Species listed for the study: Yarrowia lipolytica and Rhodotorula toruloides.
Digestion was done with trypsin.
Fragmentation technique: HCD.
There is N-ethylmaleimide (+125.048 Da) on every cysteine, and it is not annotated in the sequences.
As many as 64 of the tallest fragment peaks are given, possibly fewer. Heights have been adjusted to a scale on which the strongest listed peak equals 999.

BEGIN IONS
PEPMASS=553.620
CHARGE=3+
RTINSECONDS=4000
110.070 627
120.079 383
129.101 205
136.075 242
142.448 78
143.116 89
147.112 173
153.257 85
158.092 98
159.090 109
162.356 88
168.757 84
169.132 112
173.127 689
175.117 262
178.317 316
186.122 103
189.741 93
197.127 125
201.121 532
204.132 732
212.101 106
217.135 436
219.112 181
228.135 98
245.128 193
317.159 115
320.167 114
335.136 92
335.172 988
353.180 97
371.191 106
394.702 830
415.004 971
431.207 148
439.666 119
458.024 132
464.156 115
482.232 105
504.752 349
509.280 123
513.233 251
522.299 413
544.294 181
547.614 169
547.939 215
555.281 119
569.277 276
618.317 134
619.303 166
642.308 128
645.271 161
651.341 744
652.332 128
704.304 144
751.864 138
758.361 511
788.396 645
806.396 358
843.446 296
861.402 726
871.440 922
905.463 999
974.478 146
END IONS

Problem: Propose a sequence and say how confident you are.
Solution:
1. RYPCLLHEFSIR, probability 99%

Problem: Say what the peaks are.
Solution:
110.070 H immonium
120.079 F immonium
136.075 Y immonium
158.092 y1-17
175.117 y1
320.167 b2
394.702 y6(2+)
504.752 b7(2+)
522.299 y4
547.614 prec-18(3+)
547.939 prec-17(3+)
569.277 b8(2+)
645.271 b4
651.341 y5
751.864 y11(2+)
758.361 b5
788.396 y6
843.446 a6
871.440 b6